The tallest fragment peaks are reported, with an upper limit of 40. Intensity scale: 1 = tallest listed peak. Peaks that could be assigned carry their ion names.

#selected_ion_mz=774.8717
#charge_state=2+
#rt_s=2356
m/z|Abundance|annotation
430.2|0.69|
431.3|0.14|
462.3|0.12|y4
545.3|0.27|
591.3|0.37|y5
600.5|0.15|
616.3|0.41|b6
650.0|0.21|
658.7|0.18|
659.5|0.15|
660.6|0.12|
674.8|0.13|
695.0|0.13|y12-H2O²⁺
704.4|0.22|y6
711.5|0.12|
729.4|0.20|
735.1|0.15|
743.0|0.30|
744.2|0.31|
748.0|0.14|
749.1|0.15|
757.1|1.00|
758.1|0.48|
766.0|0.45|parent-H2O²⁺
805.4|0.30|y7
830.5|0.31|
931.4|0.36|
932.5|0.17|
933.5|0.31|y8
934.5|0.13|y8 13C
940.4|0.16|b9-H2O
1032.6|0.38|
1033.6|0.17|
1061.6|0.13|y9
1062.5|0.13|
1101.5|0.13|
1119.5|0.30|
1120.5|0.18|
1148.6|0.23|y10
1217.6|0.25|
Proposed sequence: AAEESQQTIEDSLK (99%)
Cleavages seen: 7 of 13
Observed mass: 1547.729 Da
Residues the ladder does not order: A1-E4, D11-K14

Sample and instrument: For digestion, trypsin was used. The spectra come from LTQ Orbitrap Velos, and fragmentation was by CID. Fragment m/z values are accurate only to about 0.5.